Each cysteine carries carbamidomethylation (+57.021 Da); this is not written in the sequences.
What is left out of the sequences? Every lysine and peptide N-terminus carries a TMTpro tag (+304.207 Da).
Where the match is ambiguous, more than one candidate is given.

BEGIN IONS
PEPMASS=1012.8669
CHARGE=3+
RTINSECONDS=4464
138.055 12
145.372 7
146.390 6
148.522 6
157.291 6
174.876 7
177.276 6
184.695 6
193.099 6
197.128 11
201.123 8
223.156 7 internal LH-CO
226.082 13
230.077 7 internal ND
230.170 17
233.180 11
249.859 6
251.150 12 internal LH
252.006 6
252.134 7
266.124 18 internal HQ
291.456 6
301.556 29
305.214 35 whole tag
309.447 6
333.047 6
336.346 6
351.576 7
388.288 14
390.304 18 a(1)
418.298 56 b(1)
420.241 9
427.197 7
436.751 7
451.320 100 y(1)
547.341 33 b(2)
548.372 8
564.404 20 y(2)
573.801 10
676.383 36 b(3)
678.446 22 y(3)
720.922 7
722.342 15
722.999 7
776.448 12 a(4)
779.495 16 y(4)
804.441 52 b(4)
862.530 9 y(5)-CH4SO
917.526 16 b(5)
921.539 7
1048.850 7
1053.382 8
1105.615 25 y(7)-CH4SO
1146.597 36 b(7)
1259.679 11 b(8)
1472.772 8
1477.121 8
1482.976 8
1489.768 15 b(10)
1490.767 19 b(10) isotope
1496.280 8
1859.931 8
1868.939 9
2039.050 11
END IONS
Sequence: LEEQLNDLTELHQNEM(ox)TNLK
P(correct): 99%
Formula: C117[13C]14H216N30[15N]4O45S; Theoretical neutral mass: 3035.5731 Da; Mass error: +1.9 ppm; Intensity explained: 61%; Bonds covered: 12 of 19; Taxon: Rattus norvegicus

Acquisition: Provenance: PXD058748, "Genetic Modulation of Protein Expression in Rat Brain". The sample was obtained from Rattus norvegicus. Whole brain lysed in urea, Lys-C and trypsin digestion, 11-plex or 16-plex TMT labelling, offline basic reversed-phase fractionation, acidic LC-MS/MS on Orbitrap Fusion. The sample: material: whole brain. The proteins had been digested by trypsin. Instrument: Orbitrap Fusion (fragmentation by HCD).